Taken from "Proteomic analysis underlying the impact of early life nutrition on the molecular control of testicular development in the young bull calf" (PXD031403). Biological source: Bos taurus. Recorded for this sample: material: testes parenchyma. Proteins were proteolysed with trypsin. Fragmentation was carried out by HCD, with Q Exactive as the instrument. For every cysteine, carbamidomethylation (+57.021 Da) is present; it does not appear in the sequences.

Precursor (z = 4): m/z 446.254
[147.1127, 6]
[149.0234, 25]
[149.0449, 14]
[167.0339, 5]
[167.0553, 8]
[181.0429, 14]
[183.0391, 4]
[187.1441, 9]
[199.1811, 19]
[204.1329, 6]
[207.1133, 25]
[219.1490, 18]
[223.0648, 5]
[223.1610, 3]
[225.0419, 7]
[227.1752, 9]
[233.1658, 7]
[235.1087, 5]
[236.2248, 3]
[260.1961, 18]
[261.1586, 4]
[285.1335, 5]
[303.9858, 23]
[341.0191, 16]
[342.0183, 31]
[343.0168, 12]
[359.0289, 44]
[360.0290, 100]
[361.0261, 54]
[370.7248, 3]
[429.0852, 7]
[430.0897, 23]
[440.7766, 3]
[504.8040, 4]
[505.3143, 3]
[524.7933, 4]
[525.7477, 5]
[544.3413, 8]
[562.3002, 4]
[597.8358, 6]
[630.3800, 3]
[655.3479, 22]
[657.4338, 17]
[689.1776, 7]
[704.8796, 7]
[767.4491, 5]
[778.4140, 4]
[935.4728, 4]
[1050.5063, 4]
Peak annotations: y_1 = 147.11, y_2 = 260.20, y_6 = 767.45, y_7++ = 440.78, y_8++ = 504.80, y_10++ = 597.84, y_11++ = 655.35, y_12++ = 704.88, y_13++ = 778.41, b_2 = 227.18, a_2 = 199.18
Putative IDs:
1) IIFVDADQIVRHDLK (prob. 0.99)
Modifications: none; Calculated mass: 1780.9836 Da; Share of listed intensity explained: 16%; Protein: UDP-glucose ceramide glucosyltransferase-like 1 (UGGT2, A0AAA9RVW3); Residues: 1330-1344; Stretches of unproven order: A6-D7, V10-D13